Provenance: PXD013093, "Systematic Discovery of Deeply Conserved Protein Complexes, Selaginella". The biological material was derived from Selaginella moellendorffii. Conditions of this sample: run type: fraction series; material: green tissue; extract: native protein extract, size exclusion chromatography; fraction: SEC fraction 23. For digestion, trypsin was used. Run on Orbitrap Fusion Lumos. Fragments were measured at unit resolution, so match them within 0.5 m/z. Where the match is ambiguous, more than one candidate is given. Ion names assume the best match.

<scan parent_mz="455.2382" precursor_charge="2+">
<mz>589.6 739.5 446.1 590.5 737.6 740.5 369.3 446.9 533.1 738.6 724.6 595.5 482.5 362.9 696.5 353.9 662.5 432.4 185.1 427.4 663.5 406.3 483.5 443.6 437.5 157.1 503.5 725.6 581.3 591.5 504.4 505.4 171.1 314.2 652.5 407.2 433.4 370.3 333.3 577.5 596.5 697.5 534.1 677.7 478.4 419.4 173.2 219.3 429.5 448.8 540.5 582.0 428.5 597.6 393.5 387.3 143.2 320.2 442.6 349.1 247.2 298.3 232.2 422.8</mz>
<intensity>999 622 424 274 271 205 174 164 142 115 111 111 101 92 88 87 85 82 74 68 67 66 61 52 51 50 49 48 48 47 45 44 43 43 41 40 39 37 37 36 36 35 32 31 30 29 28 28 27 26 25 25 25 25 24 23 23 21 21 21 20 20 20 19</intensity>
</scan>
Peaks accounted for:
349.1	y3
406.3	y4
739.5	y7
171.1	b2
143.2	a2
446.1	prec-H2O^2
740.5	y7 iso1
Peptide candidates:
1. AVSFVGSDK (confident)
Formula: C40H64N10O14 | Theoretical neutral mass: 908.4603 Da | Mass error: +1.6 ppm | Neutral mass: 908.462 Da | Order taken from the database: A1-V2, S3-V5, S7-K9